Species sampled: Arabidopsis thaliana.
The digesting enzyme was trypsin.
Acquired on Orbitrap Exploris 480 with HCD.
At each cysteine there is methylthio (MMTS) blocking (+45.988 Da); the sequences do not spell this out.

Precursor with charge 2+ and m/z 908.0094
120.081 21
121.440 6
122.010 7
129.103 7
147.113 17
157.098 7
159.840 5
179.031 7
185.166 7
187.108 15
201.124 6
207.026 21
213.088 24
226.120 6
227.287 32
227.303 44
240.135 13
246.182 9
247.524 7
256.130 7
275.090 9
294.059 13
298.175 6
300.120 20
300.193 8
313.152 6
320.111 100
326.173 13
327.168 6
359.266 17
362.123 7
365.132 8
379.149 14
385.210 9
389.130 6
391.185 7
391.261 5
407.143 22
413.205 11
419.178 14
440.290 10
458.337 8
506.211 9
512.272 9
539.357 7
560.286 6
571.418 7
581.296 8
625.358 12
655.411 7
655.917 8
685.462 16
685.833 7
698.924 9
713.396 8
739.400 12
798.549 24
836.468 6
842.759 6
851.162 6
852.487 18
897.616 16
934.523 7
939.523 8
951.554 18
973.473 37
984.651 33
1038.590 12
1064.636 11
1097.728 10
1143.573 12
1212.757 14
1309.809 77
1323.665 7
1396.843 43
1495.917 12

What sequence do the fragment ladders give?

Precursor record: m/z 908.0094 | charge 2+ | neutral mass 1814.004 Da.

Stepping through the y ions from the C-terminus, beginning from water plus a proton (19.018):
y1 147.113: +128.095 = K
y2 246.182: +99.069 = V
y3 359.266: +113.084 = L/I
y4 458.337: +99.071 = V
y5 571.418: +113.081 = L/I
y6 685.462: +114.044 = N
y7 798.549: +113.087 = L/I
y8 897.616: +99.067 = V
y9 984.651: +87.035 = S
y10 1097.728: +113.077 = L/I
y11 1212.757: +115.029 = D
y12 1309.809: +97.052 = P
y13 1396.843: +87.034 = S
y14 1495.917: +99.074 = V
Last y ion to MH+: 319.09 = a stretch of undetermined residues

b ions, from the N-terminus, starting at a proton (1.007):
b2 207.026: +206.019 = a gap that fits C(+45.99) + G (order open)
b3 320.111: +113.085 = L/I
b4 419.178: +99.067 = V
b5 506.211: +87.033 = S

These steps get as far as <gap 206.019>LVSPDLSVLNLVLVK, leaving the gaps open. Read L as L or I.

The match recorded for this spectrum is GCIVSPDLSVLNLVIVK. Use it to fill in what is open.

GC[Methylthio] accounts for the 206.019 gap (calc. 206.018).
Its calculated mass is 1814.005 Da, and the precursor gives 1814.004.

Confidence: confident
Annotated peaks: 320.111 = b3; 1309.809 = y12; 1396.843 = y13; 984.651 = y9; 798.549 = y7; 213.088 = internal PD; 207.026 = b2; 300.120 = internal SPD; 359.266 = y3; 147.113 = y1; 897.616 = y8; 685.462 = y6; 187.108 = internal VS; 419.178 = b4; 1212.757 = y11; 326.173 = internal PDL; 1495.917 = y14; 625.358 = internal PDLSVL; 413.205 = internal SPDL; 440.290 = internal VLNL; 1097.728 = y10; 246.182 = y2; 698.924 = y13^2; 512.272 = internal PDLSV; 506.211 = b5; 300.193 = internal IVS; 458.337 = y4; 655.917 = y12^2 13C; 179.031 = a2; 129.103 = y1-H2O; 571.418 = y5; 391.185 = a4; 655.411 = y12^2; 201.124 = internal LS